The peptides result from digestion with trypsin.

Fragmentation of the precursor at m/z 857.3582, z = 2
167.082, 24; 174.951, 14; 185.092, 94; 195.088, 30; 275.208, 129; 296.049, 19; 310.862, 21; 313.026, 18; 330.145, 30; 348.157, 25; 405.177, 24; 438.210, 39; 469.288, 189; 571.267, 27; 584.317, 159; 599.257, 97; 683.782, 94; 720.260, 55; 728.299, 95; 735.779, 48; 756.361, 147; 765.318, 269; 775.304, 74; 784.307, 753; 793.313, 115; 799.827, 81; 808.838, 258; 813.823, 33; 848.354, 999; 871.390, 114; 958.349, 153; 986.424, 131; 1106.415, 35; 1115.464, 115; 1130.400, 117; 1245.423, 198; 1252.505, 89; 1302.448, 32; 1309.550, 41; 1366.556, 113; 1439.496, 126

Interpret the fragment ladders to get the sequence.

Since the precursor at m/z 857.3582 has charge 2+, its neutral mass is 1712.702 Da.

Take water plus a proton (19.018) as the start and read the y series from the C-terminus:
y2 275.208: +256.190 = a mass that would fit K + K
y4 469.288: +194.080 = a gap consistent with G + H
y5 584.317: +115.029 = D
y7 756.361: +172.044 = a gap consistent with D + G
y8 871.390: +115.029 = D
y9 986.424: +115.034 = D
y10 1115.464: +129.040 = E
y11 1252.505: +137.041 = H
y ion 1366.556: +114.051 = a mass that would fit N, or G + G
End of the y ladder to MH+: 347.15 = a stretch that the mass alone does not identify

From a start of one proton (1.007), the b ions read from the N-terminal end:
b2 185.092: +184.085 = a gap consistent with P + S
b3 348.157: +163.065 = Y
b4 405.177: +57.020 = G
b6 599.257: +194.080 = a gap consistent with G + H
b7 728.299: +129.042 = E
b9 958.349: +230.050 = a mass that would fit D + D
b11 1130.400: +172.051 = a gap consistent with D + G
b12 1245.423: +115.023 = D
b13 1302.448: +57.025 = G
b14 1439.496: +137.048 = H
Mass difference, last b ion to MH+ minus H2O: 256.20 = a mass that would fit K + K

Between the cleavages of b 405.177 and y 1252.505, by the precursor mass: 57.03 = G

Partial sequence: [gap 184.085]YGGHEDD[gap 172.051]DGH[gap 256.190].

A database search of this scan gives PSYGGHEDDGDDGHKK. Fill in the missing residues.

184.085: PS, 184.085 by calculation
172.051: GD, 172.048 by calculation
256.190: KK, 256.190 by calculation
The peptide's calculated mass is 1712.703 Da.

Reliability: very strong
Explained peaks: b2-H2O at 167.082, b2 at 185.092, int GH at 195.088, y2 at 275.208, b3-H2O at 330.145, b3 at 348.157, b4 at 405.177, int DGHK at 438.210, y4 at 469.288, y5 at 584.317, b6 at 599.257, y13²⁺ at 683.782, b14²⁺ at 720.260, b7 at 728.299, y7 at 756.361, y14²⁺ at 765.318, b15-H2O²⁺ at 775.304, b15²⁺ at 784.307, y15-H2O²⁺ at 799.827, y15²⁺ at 808.838, p-H2O²⁺ at 848.354, y8 at 871.390, b9 at 958.349, y9 at 986.424, y10 at 1115.464, b11 at 1130.400, b12 at 1245.423, y11 at 1252.505, b13 at 1302.448, y12 at 1309.550, y13 at 1366.556, b14 at 1439.496